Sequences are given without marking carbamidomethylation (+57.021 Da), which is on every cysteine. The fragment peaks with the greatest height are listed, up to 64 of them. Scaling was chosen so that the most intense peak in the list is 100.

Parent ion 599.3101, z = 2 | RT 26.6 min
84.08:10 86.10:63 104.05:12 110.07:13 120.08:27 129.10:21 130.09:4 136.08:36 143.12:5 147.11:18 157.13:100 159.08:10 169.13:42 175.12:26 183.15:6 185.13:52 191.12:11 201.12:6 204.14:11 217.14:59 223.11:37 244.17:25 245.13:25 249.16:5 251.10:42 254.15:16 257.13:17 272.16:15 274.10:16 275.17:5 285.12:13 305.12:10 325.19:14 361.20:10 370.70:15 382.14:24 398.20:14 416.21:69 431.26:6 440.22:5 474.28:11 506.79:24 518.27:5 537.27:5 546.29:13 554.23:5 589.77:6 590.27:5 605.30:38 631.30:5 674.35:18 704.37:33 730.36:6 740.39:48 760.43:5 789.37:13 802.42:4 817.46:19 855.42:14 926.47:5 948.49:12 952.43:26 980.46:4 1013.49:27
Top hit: ALSADPNLPN[Deamidated]GK (good, 95%)
Elemental formula: C51H84N14O19
Theoretical neutral mass: 1196.6037 Da
Error: +1.6 ppm
Share of listed intensity explained: 44%
Organism: Psylliodes chrysocephalus
Peak annotations: imm(K-NH3) 84.08, imm(L/I) 86.10, y1-H2O 129.10, y1-NH3 130.09, y1 147.11, a2 157.13, b2 185.13, y2 204.14, a3 244.17, b3-H2O 254.15, b3 272.16, internal SAD 274.10, b4-H2O 325.19, y7^2 370.70, y4-H2O 398.20, y4 416.21, b5-H2O 440.22, b6-H2O 537.27, y7 740.39, y8 855.42, y10 1013.49

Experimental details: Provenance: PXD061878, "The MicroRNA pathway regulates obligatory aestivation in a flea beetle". The sample derives from Psylliodes chrysocephalus. Enzyme used for proteolysis: trypsin. Data were collected with HCD fragmentation on Q Exactive.